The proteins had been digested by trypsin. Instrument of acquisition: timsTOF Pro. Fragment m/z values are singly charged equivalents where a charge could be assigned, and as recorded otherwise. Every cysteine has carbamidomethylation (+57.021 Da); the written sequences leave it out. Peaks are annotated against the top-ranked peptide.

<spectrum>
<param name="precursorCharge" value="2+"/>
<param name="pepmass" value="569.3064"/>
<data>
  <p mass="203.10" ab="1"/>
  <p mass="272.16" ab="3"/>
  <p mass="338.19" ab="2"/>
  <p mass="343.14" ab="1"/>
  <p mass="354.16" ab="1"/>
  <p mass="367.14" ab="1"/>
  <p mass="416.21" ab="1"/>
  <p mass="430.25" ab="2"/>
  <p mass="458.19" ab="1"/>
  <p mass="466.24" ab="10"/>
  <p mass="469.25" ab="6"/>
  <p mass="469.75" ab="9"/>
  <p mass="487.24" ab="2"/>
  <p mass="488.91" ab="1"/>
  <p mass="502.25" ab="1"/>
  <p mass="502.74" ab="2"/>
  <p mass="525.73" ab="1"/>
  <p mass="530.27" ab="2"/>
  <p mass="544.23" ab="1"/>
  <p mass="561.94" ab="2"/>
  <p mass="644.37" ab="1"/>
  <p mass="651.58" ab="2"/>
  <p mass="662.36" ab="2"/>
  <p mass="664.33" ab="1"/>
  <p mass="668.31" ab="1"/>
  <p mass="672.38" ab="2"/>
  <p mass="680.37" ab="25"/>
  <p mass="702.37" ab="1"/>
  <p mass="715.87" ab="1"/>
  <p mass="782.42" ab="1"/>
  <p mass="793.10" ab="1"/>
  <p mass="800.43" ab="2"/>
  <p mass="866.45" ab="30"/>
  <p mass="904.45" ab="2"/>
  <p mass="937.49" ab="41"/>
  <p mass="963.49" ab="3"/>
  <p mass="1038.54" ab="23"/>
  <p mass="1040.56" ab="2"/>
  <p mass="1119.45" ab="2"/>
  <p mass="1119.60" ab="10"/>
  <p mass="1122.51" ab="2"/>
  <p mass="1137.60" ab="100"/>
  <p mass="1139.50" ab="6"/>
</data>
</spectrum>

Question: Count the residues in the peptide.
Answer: Number of residues: 8.

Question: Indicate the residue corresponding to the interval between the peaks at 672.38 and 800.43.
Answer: A residue mass of 128.06, that of glutamine (Q), matches the observed gap of 128.05.

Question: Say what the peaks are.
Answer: precursor at 1137.60 | y6 at 937.49 | y5 at 866.45 | y4 at 680.37 | y7 at 1038.54 | y3 at 466.24 | y6 2+ at 469.25 | b3 at 272.16 | b7 at 963.49 | b6 at 800.43 | b5 at 672.38 | y4-H2O at 662.36 | y2 at 338.19 | b6-H2O at 782.42 | a5 at 644.37

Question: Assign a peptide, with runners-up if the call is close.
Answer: VTAWK(hib)QYR (prob. 0.90)

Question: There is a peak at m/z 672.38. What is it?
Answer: m/z 672.38 is b5: the first 5 residues (VTAWK), charge 1+.

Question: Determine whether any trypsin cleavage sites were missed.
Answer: Missed sites: 0.